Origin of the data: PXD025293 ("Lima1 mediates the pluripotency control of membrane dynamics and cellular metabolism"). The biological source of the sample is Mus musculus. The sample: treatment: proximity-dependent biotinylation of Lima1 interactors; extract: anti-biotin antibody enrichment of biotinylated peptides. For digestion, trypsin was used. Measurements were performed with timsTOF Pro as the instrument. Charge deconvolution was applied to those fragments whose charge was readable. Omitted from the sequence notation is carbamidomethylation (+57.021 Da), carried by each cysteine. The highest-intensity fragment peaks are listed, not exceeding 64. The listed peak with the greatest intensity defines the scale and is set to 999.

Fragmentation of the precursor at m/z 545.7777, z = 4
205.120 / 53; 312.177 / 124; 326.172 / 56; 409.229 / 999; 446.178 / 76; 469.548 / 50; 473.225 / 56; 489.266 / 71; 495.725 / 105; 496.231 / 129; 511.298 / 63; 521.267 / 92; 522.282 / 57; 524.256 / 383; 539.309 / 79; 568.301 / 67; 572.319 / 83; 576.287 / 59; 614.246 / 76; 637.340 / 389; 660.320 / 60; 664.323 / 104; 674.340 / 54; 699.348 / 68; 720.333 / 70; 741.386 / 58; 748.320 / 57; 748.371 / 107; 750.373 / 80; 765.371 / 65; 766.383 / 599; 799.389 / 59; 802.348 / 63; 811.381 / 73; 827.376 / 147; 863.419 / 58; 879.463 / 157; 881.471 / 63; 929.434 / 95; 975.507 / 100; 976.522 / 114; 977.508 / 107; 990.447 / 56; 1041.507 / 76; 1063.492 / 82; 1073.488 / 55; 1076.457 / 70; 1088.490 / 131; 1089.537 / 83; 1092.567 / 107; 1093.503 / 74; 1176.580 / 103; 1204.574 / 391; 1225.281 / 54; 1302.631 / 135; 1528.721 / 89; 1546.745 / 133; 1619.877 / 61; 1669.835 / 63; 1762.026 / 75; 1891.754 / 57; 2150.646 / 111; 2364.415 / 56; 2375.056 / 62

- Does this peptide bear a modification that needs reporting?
  No, nothing to report.

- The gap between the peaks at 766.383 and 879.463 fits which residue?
  The spacing of 113.080 matches leucine or isoleucine (L/I), whose residue mass is 113.084.

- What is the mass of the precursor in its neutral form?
  2179.082 Da, i.e. (m/z − 1.00728) × 4.

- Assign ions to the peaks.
  205.12	y3 2+
312.18	y2
326.17	b3-H2O
409.23	y3
521.27	b8 2+
524.26	y4
637.34	y5
741.39	b6
748.37	y6-H2O
766.38	y6
879.46	y7
976.52	y8
1041.51	b8
1176.58	a9
1204.57	b9
1302.63	y10

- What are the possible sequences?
  LTELFHHYYPIEIDPHR - secure

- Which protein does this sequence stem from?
  7-methylguanosine phosphate-specific 5'-nucleotidase (Nt5c3b, Q3UFY7), residues 77 to 93.

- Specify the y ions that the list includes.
  y2, y3, y4, y5, y6, y7, y8 and y10.

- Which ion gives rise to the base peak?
  The peak at m/z 409.229 is y3: the last 3 residues (PHR), charge 1+.